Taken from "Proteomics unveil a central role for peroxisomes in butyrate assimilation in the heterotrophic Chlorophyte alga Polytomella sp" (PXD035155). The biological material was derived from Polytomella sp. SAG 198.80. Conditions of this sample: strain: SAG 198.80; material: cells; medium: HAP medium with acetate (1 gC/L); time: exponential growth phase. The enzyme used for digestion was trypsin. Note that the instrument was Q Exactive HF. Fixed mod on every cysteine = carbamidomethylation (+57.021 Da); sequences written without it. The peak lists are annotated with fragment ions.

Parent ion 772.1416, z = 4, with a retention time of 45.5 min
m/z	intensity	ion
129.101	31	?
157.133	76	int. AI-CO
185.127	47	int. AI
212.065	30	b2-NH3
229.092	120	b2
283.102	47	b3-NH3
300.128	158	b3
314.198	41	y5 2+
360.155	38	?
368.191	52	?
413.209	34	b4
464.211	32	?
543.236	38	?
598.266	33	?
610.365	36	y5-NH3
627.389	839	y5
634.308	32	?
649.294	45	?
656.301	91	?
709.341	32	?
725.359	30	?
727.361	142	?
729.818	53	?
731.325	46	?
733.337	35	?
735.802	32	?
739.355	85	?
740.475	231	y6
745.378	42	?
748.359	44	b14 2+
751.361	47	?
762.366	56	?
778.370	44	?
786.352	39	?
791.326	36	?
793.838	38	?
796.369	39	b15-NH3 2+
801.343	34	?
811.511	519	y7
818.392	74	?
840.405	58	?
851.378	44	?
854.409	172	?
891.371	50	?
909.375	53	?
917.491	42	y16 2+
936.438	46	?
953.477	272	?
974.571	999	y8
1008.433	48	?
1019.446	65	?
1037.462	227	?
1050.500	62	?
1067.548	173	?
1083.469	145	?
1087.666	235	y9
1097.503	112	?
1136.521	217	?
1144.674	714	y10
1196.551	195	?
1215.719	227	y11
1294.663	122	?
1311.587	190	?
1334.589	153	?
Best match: NNAIVGNIGHFDNEIDM[+15.9949]AGLYAIPNIKR
Confidence in the match: 90%
Mods: oxidation on M17
Elemental formula: C135H213N39O42S
Monoisotopic mass: 3084.5451 Da
Error: -2.5 ppm
Matched intensity: 55%
Protein: Adenosylhomocysteinase (PPAR00522_LOCUS1099, A0A7S0UR49)
Location: 341-368
Stretches of unproven order: V5-D12, N13-E14, I15-M17, P24-R28